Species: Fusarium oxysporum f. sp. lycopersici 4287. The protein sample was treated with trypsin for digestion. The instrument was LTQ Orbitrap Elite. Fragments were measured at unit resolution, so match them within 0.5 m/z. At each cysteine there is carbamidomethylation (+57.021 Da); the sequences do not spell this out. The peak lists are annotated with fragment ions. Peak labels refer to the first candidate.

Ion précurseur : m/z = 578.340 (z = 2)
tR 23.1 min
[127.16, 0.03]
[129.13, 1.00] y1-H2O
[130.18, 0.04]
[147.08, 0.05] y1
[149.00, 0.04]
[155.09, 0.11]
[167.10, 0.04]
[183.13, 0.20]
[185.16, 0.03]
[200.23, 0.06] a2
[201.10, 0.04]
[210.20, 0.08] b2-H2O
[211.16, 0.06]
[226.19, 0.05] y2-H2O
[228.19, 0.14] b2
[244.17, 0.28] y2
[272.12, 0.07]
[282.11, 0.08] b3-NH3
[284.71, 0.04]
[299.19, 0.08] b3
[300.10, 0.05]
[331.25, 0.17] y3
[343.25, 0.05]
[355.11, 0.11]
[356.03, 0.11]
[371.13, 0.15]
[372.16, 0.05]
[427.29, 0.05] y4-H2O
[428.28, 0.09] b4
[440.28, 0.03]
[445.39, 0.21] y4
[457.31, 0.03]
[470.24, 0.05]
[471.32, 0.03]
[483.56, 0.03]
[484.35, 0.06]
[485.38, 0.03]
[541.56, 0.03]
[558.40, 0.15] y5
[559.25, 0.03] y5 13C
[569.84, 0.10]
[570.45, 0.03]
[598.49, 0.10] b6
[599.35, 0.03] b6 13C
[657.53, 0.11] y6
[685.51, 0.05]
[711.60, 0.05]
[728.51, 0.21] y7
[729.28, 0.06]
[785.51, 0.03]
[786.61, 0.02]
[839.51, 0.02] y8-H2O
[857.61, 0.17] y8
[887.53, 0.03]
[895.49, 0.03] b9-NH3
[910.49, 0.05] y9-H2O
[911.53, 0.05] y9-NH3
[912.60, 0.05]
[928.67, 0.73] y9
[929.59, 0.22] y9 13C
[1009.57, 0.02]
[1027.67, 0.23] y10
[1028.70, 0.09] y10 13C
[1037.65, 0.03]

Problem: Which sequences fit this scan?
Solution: KVAEAVINSPK
ID confidence: 99%

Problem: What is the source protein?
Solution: Phospholipase C (FOXG_13226, A0A0J9VUP9), residues 333 to 343.

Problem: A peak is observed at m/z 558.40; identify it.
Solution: Identity of m/z 558.40: y5 - the last 5 residues (INSPK), charge 1+.

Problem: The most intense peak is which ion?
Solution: m/z 129.13: y1-H2O, the last residue (K), charge 1+ after loss of water.

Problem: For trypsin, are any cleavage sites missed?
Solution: Missed cleavage count: 1; located after K1.